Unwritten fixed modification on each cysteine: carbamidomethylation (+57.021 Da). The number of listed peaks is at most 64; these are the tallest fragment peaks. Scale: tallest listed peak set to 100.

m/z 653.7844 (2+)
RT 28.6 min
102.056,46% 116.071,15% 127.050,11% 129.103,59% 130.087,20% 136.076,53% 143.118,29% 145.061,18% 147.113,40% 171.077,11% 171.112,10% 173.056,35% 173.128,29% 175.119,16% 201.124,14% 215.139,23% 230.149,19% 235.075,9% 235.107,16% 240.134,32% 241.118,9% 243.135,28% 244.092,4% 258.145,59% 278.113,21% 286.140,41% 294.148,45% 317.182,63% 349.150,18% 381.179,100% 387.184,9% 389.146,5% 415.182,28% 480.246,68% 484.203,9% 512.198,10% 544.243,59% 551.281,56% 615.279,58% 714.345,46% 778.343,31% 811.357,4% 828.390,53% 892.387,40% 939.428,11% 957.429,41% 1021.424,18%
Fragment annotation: 147.113 [y1]; 294.148 [y2]; 381.179 [y3]; 544.243 [y4]; 615.279 [y5]; 778.343 [y6]; 892.387 [y7]; 1021.424 [y8]; 173.056 [b2]; 286.140 [b3]; 415.182 [b4]; 129.103 [y1-H2O]; 130.087 [y1-NH3]; 230.149 [y2-CH4SO]; 317.182 [y3-CH4SO]; 480.246 [y4-CH4SO]; 551.281 [y5-CH4SO]; 714.345 [y6-CH4SO]; 828.390 [y7-CH4SO]; 957.429 [y8-CH4SO]; 512.198 [b5-NH3]; 145.061 [a2]; 258.145 [a3]; 387.184 [a4]; 143.118 [GL-CO internal]; 171.112 [GL internal]; 215.139 [LE-CO internal]; 235.075 [SM(+15.99) internal]; 235.107 [YA internal]; 243.135 [LE internal]; 244.092 [EN internal]; 278.113 [NY internal]; 349.150 [NYA internal]; 102.056 [imm E]; 136.076 [imm Y]
Best hit: N(+0.98)GLENYAYSM(+15.99)K [confident]
Modifications: deamidation on N1 and oxidation on M10
Chemical formula: C56H83N13O21S
Calculated monoisotopic mass: 1305.5547 Da
Precursor error: -0.4 ppm
Share of listed intensity explained: 89%
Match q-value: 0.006
Observed mass: 1305.554 Da

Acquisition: The specimen is from Leishmania mexicana MHOM/GT/2001/U1103. The sample was digested using trypsin. MS/MS acquired on Q Exactive.